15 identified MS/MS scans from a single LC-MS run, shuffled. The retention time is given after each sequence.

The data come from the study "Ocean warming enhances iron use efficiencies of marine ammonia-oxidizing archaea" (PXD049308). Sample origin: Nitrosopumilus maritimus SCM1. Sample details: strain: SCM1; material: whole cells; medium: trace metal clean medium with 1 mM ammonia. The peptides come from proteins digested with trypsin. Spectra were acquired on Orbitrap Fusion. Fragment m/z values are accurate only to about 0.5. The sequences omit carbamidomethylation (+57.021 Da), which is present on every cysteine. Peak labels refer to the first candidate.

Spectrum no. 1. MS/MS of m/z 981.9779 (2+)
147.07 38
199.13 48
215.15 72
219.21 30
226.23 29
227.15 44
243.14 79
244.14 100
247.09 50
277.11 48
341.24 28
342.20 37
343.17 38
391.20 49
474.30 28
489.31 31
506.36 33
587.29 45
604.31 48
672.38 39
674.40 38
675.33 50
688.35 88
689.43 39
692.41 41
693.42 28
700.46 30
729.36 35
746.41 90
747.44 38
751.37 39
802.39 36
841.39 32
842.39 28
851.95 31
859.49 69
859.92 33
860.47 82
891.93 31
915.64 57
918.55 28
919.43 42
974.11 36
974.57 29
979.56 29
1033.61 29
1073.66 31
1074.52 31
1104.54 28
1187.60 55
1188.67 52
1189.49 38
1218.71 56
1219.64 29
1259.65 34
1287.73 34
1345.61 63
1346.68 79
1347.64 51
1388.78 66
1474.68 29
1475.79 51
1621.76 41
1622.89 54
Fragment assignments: 215.15: a2, 226.23: b2-NH3, 243.14: b2, 342.20: b3, 489.31: b4, 604.31: y5, 675.33: y6, 746.41: y7, 747.44: y7+i, 859.49: y8, 1073.66: y10, 1104.54: b10, 1187.60: y11, 1345.61: y13, 1474.68: y14, 1621.76: y15
Hits:
1. EIVFESANDVIAAEENGR - secure, 99%
RT: 36.1 min

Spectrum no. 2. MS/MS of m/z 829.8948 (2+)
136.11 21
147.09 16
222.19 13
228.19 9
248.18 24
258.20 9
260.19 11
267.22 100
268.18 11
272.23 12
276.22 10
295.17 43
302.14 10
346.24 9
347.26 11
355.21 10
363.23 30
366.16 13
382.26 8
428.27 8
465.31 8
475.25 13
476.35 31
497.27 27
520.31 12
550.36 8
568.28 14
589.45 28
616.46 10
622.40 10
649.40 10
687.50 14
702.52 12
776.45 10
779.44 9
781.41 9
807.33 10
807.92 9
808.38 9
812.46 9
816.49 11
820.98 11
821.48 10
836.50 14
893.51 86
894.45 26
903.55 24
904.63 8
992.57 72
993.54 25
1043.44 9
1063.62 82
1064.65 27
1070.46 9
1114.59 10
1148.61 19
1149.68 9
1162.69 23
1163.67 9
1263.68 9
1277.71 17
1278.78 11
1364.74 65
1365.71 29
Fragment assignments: 136.11: imm. Y, 147.09: y1, 248.18: y2, 267.22: a2, 295.17: b2, 346.24: y3-NH3, 363.23: y3, 382.26: b3, 476.35: y4, 497.27: b4, 568.28: a5, 589.45: y5, 702.52: y6, 816.49: y7, 820.98: prec-H2O^2, 903.55: y8, 904.63: y8+i, 1063.62: y9, 1064.65: y9+i, 1070.46: b9, 1162.69: y10, 1163.67: y10+i, 1277.71: y11, 1278.78: y11+i, 1364.74: y12, 1365.71: y12+i
Hits:
1. MYSDVCSNIIIDTK - secure, 99%
RT: 28.3 min

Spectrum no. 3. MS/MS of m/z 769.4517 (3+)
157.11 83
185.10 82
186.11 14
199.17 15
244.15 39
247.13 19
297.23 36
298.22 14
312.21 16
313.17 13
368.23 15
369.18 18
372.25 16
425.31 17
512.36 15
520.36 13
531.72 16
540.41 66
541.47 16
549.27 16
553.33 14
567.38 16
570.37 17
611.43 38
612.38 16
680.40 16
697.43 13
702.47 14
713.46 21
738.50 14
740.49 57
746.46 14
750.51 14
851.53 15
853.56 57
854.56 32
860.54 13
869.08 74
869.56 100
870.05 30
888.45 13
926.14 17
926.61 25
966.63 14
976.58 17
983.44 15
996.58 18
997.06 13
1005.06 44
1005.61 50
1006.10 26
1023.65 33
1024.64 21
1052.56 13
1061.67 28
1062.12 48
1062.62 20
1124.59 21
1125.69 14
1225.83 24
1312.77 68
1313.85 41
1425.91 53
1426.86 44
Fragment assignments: 157.11: a2, 185.10: b2, 244.15: y2, 372.25: y3, 425.31: y4-H2O, 512.36: y10^2, 540.41: y5, 553.33: b6-NH3, 570.37: b6, 611.43: y6, 612.38: y6+i, 713.46: y14^2, 740.49: y7, 750.51: b8-H2O, 853.56: y8, 854.56: y8+i, 869.08: y17^2, 926.14: y18^2, 966.63: y9, 976.58: y19^2 or b10-H2O, 1005.06: y20^2, 1023.65: y10, 1024.64: y10+i, 1061.67: y21^2, 1124.59: y11, 1125.69: y11+i, 1225.83: y12, 1312.77: y13, 1313.85: y13+i, 1425.91: y14, 1426.86: y14+i
Hits:
1. ALIGTNPTIISTTGIIEAPAKPK - secure, 99%
RT: 34.8 min

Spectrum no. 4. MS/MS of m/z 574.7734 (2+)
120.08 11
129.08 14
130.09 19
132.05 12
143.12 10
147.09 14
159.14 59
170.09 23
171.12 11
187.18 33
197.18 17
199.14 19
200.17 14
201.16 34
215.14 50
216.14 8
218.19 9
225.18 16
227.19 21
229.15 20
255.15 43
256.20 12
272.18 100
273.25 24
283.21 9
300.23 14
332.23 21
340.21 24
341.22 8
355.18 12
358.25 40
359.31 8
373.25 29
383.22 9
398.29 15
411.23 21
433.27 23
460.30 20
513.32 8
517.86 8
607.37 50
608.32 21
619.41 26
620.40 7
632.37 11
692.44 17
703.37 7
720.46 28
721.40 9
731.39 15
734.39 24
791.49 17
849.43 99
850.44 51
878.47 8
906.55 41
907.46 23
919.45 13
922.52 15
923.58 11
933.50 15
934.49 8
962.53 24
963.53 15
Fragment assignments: 129.08: y1-H2O, 130.09: y1-NH3, 147.09: y1, 201.16: y2-NH3, 218.19: y2, 272.18: a2, 300.23: b2, 332.23: y3, 433.27: y4, 513.32: b4-NH3, 619.41: y5, 620.40: y5+i, 734.39: y6, 849.43: y7, 850.44: y7+i, 962.53: y8, 963.53: y8+i
Hits:
1. WIDDWTNAK - secure, 99%
RT: 26.4 min

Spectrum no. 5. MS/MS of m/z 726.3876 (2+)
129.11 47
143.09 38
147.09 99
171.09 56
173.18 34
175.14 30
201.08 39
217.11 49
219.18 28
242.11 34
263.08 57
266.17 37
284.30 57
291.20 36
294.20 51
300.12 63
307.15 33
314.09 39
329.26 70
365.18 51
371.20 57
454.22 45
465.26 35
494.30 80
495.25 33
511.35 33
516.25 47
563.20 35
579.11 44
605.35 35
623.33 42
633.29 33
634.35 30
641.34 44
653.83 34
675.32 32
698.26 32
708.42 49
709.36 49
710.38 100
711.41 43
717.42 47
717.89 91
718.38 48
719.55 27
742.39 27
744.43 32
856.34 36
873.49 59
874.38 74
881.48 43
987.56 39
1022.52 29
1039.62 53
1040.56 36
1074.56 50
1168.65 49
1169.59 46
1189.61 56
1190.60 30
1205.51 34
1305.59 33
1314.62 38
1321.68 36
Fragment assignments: 129.11: y1-H2O, 143.09: a2, 147.09: y1, 171.09: b2, 266.17: y2-H2O, 284.30: y2, 300.12: b3, 494.30: y4, 495.25: y4+i, 641.34: y11^2, 708.42: b7, 717.42: prec-H2O^2, 744.43: y6, 881.48: y7, 1022.52: y9-NH3, 1039.62: y9, 1040.56: y9+i, 1168.65: b11, 1305.59: b12
Hits:
1. GIEIGTHYSPIHK - secure, 99%
RT: 15.2 min

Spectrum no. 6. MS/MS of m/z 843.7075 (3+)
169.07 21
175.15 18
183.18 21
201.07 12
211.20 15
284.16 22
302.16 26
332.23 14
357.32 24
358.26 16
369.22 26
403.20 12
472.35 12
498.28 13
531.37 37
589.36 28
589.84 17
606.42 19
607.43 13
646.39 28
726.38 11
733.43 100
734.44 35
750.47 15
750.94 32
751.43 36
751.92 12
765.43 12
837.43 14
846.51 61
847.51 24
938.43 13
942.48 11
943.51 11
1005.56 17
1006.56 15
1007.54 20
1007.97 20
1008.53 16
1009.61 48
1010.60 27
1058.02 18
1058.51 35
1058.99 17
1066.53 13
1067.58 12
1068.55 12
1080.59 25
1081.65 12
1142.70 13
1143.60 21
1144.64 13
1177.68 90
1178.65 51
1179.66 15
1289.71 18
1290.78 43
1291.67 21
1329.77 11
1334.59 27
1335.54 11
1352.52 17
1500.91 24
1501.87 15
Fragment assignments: 169.07: b2-H2O, 175.15: y1, 284.16: b3-H2O, 302.16: b3, 403.20: y3, 498.28: b5-H2O, 531.37: y4, 589.36: y10^2, 646.39: y5, 733.43: y6, 734.44: y6+i, 846.51: y7, 847.51: y7+i, 942.48: b17^2 or b9-H2O, 1007.54: y17^2, 1009.61: y8, 1010.60: y8+i, 1058.02: y18^2, 1080.59: y9, 1081.65: y9+i, 1177.68: y10, 1178.65: y10+i, 1334.59: b12-H2O, 1335.54: b12-H2O+i, 1352.52: b12
Hits:
1. EGDITSGYHCMTPAYLSDQLDR - secure, 99%
RT: 31.6 min

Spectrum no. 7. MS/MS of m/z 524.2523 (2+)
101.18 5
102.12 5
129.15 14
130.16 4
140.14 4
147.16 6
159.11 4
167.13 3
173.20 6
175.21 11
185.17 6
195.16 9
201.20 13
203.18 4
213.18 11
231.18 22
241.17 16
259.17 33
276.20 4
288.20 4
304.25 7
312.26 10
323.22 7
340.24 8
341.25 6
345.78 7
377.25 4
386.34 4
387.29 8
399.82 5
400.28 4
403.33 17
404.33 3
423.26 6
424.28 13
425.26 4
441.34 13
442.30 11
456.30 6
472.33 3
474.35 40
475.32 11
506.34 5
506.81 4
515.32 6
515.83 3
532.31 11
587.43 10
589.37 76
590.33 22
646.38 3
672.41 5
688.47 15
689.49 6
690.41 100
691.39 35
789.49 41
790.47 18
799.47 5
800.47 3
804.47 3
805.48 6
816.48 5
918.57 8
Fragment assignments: 102.12: a1, 175.21: y1, 231.18: a2, 241.17: b2-H2O, 259.17: b2, 304.25: y2, 340.24: b3-H2O, 345.78: y6^2, 403.33: y3, 404.33: y3+i, 441.34: b4-H2O, 532.31: y4, 589.37: y5, 590.33: y5+i, 672.41: y6-H2O, 690.41: y6, 691.39: y6+i, 789.49: y7, 790.47: y7+i, 918.57: y8
Hits:
1. EEVTGEVER - secure, 99%
RT: 6.4 min

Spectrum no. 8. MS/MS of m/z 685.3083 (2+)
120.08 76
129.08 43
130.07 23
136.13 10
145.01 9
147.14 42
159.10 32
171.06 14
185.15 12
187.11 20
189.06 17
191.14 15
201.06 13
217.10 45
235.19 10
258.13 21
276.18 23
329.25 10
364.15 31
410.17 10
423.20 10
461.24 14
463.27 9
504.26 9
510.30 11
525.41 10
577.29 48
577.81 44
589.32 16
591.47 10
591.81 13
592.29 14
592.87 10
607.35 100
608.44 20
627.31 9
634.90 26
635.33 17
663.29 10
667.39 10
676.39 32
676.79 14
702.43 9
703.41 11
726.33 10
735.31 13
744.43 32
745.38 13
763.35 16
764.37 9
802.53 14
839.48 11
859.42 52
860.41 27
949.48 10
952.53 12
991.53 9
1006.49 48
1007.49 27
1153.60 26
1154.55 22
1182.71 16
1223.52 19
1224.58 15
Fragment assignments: 120.08: imm. F, 129.08: y1-H2O, 147.14: y1, 189.06: a2, 217.10: b2, 258.13: y2-H2O, 276.18: y2, 364.15: b3, 423.20: y3, 510.30: y4, 577.29: y9^2, 589.32: y5-H2O, 607.35: y5, 608.44: y5+i, 634.90: y10^2, 676.39: prec-H2O^2, 735.31: a6, 744.43: y6, 745.38: y6+i, 763.35: b6, 764.37: b6+i, 859.42: y7, 1006.49: y8, 1007.49: y8+i, 1153.60: y9, 1154.55: y9+i, 1223.52: b10, 1224.58: b10+i
Hits:
1. TDFFDHPSFEK - secure, 99%
RT: 25.2 min

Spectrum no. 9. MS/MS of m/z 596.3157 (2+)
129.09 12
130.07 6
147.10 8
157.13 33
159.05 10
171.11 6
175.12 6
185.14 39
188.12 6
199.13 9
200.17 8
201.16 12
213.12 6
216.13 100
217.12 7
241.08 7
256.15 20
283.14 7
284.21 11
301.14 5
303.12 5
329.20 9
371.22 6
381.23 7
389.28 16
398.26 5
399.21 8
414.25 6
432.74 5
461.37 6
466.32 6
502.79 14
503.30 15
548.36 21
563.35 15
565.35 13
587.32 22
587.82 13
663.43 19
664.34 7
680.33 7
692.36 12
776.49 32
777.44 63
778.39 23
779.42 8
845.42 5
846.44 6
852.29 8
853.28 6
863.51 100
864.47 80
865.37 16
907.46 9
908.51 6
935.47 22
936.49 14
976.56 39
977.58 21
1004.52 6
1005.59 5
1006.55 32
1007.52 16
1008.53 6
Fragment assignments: 129.09: y1-H2O, 147.10: y1, 188.12: a2, 199.13: b2-NH3, 216.13: b2, 329.20: b3, 398.26: b4-H2O, 399.21: b4-NH3, 461.37: y4, 548.36: y5, 587.32: prec-H2O^2, 663.43: y6, 664.34: y6+i, 776.49: y7, 845.42: b8, 846.44: y8-NH3, 863.51: y8, 976.56: y9, 977.58: y9+i
Hits:
1. TNISLDSNTVK - secure, 99%
RT: 12.3 min

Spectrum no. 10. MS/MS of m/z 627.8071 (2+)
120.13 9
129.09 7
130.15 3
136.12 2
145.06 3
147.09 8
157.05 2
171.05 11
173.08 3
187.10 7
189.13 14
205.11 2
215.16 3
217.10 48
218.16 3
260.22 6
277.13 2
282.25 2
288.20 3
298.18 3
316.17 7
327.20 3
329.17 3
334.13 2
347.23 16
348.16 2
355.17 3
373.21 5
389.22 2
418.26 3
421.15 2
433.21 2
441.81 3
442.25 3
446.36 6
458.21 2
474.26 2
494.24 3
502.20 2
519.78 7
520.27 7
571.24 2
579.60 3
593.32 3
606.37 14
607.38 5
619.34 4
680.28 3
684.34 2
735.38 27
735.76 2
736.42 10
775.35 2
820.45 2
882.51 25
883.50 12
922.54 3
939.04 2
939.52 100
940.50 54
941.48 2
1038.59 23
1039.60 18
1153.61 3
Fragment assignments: 120.13: imm. F, 129.09: y1-H2O, 147.09: y1, 189.13: a2, 217.10: b2, 260.22: y2, 288.20: a3, 298.18: b3-H2O, 316.17: b3, 329.17: y3-H2O, 347.23: y3, 355.17: b4-H2O, 373.21: b4, 441.81: y7^2, 446.36: y4, 502.20: b5-H2O, 519.78: y9^2, 520.27: b5, 606.37: y5, 607.38: y5+i, 735.38: y6, 882.51: y7, 883.50: y7+i, 922.54: y8-NH3, 939.52: y8, 940.50: y8+i, 1038.59: y9, 1039.60: y9+i, 1153.61: y10
Hits:
1. TDVGFECVSIK - secure, 99%
RT: 25.2 min

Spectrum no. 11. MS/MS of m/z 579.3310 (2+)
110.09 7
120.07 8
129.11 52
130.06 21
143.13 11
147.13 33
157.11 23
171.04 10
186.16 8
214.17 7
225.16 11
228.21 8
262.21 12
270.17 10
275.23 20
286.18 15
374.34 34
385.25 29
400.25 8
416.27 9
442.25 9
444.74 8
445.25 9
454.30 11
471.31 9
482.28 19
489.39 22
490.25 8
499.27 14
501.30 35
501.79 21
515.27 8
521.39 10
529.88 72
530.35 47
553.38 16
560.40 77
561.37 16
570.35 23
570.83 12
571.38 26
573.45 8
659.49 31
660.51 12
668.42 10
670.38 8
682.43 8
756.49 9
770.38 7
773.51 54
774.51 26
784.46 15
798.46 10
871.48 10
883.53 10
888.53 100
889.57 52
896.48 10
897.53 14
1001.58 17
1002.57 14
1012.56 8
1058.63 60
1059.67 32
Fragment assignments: 129.11: a2, 147.13: y1, 157.11: b2, 270.17: b3, 275.23: y2, 374.34: y3, 385.25: b4, 444.74: y8^2, 471.31: y4-H2O or a5, 482.28: b5-NH3, 489.39: y4, 490.25: y4+i, 499.27: b5, 501.30: y9^2, 529.88: y10^2, 560.40: y5, 561.37: y5+i, 659.49: y6, 660.51: y6+i, 756.49: y7-NH3, 773.51: y7, 774.51: y7+i, 784.46: b8, 871.48: y8-NH3, 883.53: b9, 888.53: y8, 889.57: y8+i, 1001.58: y9, 1002.57: y9+i, 1058.63: y10, 1059.67: y10+i
Hits:
1. VGLDNVADVKK - secure, 99%
RT: 11.6 min

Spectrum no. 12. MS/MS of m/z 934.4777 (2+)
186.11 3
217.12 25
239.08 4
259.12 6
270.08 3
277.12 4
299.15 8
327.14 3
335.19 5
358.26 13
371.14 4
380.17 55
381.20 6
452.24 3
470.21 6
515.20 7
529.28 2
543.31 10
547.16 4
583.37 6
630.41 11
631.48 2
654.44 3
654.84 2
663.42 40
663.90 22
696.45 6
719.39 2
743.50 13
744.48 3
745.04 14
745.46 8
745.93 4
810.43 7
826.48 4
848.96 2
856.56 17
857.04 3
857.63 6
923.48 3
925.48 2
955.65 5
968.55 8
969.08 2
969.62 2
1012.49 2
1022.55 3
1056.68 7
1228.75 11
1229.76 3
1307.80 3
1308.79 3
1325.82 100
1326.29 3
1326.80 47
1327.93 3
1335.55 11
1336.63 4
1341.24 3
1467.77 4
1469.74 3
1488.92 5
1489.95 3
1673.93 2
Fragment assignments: 217.12: b2, 358.26: y3, 380.17: b3, 381.20: b3+i, 515.20: a4, 543.31: b4 or y5, 630.41: y6, 631.48: y6+i, 663.42: y13^2, 743.50: y7, 744.48: y7+i, 745.04: y14^2, 826.48: y15^2, 856.56: y8, 925.48: prec-H2O^2, 955.65: y9, 1012.49: b9, 1056.68: y10, 1228.75: y12, 1229.76: y12+i, 1308.79: y13-NH3, 1325.82: y13, 1488.92: y14, 1489.95: y14+i
Hits:
1. SEYYPGDTVIISGKPNK - secure, 99%
RT: 19.8 min

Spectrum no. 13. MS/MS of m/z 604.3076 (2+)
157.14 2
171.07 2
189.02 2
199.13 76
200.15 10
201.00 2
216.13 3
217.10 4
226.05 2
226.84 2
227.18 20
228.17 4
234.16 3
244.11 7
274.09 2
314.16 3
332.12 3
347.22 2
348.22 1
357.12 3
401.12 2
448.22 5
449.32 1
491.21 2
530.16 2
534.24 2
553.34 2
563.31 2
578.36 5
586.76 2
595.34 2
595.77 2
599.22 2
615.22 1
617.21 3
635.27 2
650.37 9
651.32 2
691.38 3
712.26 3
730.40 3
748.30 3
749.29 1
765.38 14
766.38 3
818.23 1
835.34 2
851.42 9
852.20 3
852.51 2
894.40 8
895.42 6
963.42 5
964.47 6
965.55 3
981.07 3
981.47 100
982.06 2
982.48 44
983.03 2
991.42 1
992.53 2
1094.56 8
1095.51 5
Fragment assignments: 199.13: a2, 216.13: y2-H2O, 217.10: y2-NH3, 227.18: b2, 234.16: y2, 314.16: b3, 347.22: y3, 448.22: y4, 449.32: y4+i, 491.21: y9^2, 595.34: prec-H2O^2, 650.37: y6, 651.32: y6+i, 748.30: y7-NH3, 749.29: y7-NH3+i, 765.38: y7, 766.38: y7+i, 894.40: y8, 895.42: y8+i, 963.42: y9-H2O, 964.47: y9-NH3, 965.55: y9-NH3+i, 981.47: y9, 1094.56: y10, 1095.51: y10+i
Hits:
1. LISEDSDTLSK - secure, 99%
RT: 10.5 min

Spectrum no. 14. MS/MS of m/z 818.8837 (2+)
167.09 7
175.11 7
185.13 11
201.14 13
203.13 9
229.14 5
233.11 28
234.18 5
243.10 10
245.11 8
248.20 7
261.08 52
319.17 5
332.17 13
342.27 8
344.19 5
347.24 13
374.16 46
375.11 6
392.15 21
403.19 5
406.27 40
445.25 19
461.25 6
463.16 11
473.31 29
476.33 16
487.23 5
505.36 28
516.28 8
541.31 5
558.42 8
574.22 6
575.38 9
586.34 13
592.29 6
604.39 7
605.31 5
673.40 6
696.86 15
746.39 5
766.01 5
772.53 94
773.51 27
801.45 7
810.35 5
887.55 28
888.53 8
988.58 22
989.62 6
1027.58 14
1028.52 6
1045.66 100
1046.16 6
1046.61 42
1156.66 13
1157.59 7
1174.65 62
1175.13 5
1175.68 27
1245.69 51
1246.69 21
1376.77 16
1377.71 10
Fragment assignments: 233.11: a2, 243.10: b2-H2O, 248.20: y2, 261.08: b2, 319.17: y3, 374.16: b3-H2O, 392.15: b3, 406.27: y4, 445.25: b4-H2O, 463.16: b4, 505.36: y5, 574.22: b5-H2O, 586.34: y6-H2O, 592.29: b5, 604.39: y6, 772.53: y8, 773.51: y8+i, 887.55: y9, 888.53: y9+i, 988.58: y10, 989.62: y10+i, 1027.58: y11-H2O, 1045.66: y11, 1156.66: y12-H2O, 1174.65: y12, 1245.69: y13, 1246.69: y13+i, 1376.77: y14, 1377.71: y14+i
Hits:
1. EMMAEGTDPAVVSATK - secure, 99%
RT: 16.5 min

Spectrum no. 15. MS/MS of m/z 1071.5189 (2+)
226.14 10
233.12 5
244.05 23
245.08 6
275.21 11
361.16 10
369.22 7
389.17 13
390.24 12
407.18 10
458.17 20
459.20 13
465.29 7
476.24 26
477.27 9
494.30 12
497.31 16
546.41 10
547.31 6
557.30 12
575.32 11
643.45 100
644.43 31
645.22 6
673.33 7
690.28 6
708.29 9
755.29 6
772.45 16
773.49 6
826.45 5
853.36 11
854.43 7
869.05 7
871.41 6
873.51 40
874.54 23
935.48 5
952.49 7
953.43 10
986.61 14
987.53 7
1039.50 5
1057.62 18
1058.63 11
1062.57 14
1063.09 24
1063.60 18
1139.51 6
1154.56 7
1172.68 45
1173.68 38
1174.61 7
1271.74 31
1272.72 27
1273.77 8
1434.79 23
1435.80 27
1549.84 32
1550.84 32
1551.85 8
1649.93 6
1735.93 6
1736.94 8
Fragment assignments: 226.14: b2-H2O, 244.05: b2, 275.21: y2, 389.17: b3-H2O, 407.18: b3, 476.24: b4-H2O, 494.30: b4, 546.41: y5, 575.32: b5-H2O, 643.45: y6, 644.43: y6+i, 690.28: b6-H2O, 708.29: b6, 772.45: y7, 773.49: y7+i, 853.36: b7-H2O, 871.41: b7, 873.51: y8, 874.54: y8+i, 952.49: b8-H2O, 953.43: b8-NH3, 986.61: y9, 987.53: y9+i, 1039.50: y10-H2O, 1057.62: y10, 1058.63: y10+i, 1062.57: prec-H2O^2, 1139.51: b10-NH3, 1154.56: y11-H2O, 1172.68: y11, 1173.68: y11+i, 1271.74: y12, 1272.72: y12+i, 1434.79: y13, 1549.84: y14, 1550.84: y14+i, 1735.93: y16, 1736.94: y16+i
Hits:
1. ENYSVDYVDAITEPGVDKK - secure, 99%
RT: 28.5 min